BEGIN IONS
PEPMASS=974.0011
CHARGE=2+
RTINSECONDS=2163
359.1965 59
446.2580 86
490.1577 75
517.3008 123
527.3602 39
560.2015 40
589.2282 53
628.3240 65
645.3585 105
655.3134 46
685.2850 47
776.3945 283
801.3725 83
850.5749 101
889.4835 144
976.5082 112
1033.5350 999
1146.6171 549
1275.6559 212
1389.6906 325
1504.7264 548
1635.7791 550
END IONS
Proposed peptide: LVVMDNELGSLMQALEGK
ID confidence: confident
Modifications: none
Elemental formula: C83H143N21O28S2
Theoretical neutral mass: 1945.9853 Da
Error: +1.2 ppm
Order taken from the database: L1-V3, L15-K18
Labelled peaks: y4 446.26; y5 517.30; y6 645.36; y7 776.39; y8 889.48; y9 976.51; y10 1033.54; y11 1146.62; y12 1275.66; y13 1389.69; y14 1504.73; y15 1635.78; b7 801.37; y6-NH3 628.32; b6-NH3 655.31; internal MDNE 490.16

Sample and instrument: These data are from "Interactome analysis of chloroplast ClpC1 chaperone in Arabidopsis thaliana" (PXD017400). Taxonomy: Arabidopsis thaliana. Sample details: material: rosette leaf, StrepTactin affinity eluate. The protease here was trypsin. Data acquired on Q Exactive.